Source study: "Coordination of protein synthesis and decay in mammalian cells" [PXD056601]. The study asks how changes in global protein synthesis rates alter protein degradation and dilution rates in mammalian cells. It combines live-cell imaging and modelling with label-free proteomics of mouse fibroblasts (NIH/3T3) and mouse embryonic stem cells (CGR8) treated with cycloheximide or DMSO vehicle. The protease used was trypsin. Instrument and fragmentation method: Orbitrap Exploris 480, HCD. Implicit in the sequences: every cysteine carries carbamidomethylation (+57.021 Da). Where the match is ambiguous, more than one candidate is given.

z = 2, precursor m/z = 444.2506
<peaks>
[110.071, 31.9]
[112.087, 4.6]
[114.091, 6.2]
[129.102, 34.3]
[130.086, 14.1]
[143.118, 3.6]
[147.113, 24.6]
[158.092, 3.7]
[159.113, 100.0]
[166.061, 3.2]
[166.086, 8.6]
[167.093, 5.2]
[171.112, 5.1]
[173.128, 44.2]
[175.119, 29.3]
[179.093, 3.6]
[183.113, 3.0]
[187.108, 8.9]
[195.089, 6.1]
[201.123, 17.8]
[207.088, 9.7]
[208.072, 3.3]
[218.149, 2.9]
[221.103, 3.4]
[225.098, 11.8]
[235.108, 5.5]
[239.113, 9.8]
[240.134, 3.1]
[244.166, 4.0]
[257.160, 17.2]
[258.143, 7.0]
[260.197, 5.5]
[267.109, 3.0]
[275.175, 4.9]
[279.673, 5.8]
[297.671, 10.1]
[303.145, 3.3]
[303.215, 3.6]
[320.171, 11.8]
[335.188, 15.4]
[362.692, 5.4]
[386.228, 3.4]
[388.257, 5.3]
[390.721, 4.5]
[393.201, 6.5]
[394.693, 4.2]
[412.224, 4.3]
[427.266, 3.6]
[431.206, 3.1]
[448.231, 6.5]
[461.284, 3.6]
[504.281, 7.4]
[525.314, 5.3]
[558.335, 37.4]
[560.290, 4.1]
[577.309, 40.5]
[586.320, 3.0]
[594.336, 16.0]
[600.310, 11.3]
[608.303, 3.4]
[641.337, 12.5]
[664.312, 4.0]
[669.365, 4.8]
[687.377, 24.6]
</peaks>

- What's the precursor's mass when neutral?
  Using (m/z − 1.00728) × 2, the mass is 886.487 Da.

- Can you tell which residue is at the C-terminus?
  R (arginine).

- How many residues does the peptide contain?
  The peptide is 8 residues long.

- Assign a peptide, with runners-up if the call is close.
  1. TVEPTGKR, secure, 98%

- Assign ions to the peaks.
  Imm-R-NH3	112.087
y1-NH3+	158.092
a2+	173.128
y1+	175.119
b2-H2O+	183.113
b2+	201.123
y5++	279.673
y2+	303.215
y6-H2O++	335.188
y4+	461.284
y5+	558.335
y6-H2O+	669.365
y6+	687.377

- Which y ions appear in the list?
  y1, y2, y4, y5 and y6.

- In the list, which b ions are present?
  b2.

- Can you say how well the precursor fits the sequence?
  Compared with the calculated m/z (444.2509), the error amounts to -0.7 ppm.

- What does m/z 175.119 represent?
  The peak at m/z 175.119 is y1+: the last residue (R), charge 1+.